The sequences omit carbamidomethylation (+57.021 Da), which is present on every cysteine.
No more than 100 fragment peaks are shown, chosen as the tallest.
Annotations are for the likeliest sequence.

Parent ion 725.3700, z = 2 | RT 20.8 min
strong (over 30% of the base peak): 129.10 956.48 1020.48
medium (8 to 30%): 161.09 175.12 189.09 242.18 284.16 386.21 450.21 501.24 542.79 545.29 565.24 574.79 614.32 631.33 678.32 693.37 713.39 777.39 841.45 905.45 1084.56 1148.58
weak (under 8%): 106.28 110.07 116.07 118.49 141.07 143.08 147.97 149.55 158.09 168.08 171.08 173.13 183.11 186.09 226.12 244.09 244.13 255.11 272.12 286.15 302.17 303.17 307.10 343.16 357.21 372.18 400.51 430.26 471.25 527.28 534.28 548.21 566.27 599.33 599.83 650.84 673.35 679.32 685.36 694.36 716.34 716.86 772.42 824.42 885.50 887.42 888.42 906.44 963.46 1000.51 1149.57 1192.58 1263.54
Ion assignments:
- y8-CH4SO, 956.48
- y8, 1020.48
- precursor-CH4SO++, 693.37
- y5, 678.32
- y9++, 574.79
- y3-CH4SO, 386.21
- y3, 450.21
- b2, 189.09
- b3-H2O, 284.16
- y5-CH4SO, 614.32
- IK internal, 242.18
- y9-CH4SO++, 542.79
- y4, 565.24
- y10++, 631.33
- y6-CH4SO, 713.39
- y6, 777.39
- y1, 175.12
- y7, 905.45
- y7-CH4SO, 841.45
- b5, 545.29
- y9, 1148.58
- y4-CH4SO, 501.24
- a2, 161.09
- b7, 772.42
- precursor-NH3++, 716.86
- b2-H2O, 171.08
- KD internal, 244.13
- y10-CH4SO++ isotope, 599.83
- b5-H2O, 527.28
- y10-CH4SO++, 599.33
- DQV internal, 343.16
- b6, 673.35
- y7-NH3, 888.42
- y2, 303.17
- y1-NH3, 158.09
- IKD internal, 357.21
- DQ internal, 244.09
- b9, 1000.51
- y2-NH3, 286.15
- b4, 430.26
- y4-NH3, 548.21
- b8, 885.50
- b3, 302.17
- y9-NH3++, 566.27
- KDQV internal, 471.25
- KDQ internal, 372.18
Candidate peptides:
* TSIKDQVIDM(+15.99)QR | 0.99
Mods: oxidation on M10; Calculated mass: 1448.7293 Da; Intensity explained: 70%; Backbone bonds with an ion: 10 of 11; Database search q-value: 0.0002; Protein match: Fibrinogen alpha chain (LOC106578169, A0A1S3N9Y0); Protein's organism: Salmo salar; Neutral mass: 1448.725 Da; Order taken from the database: T1-S2

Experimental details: The biological material was derived from Salmo salar. Recorded for this sample: material: blood serum. Digestion protease: trypsin. The mass spectrometer used was Q Exactive, with HCD as the fragmentation method.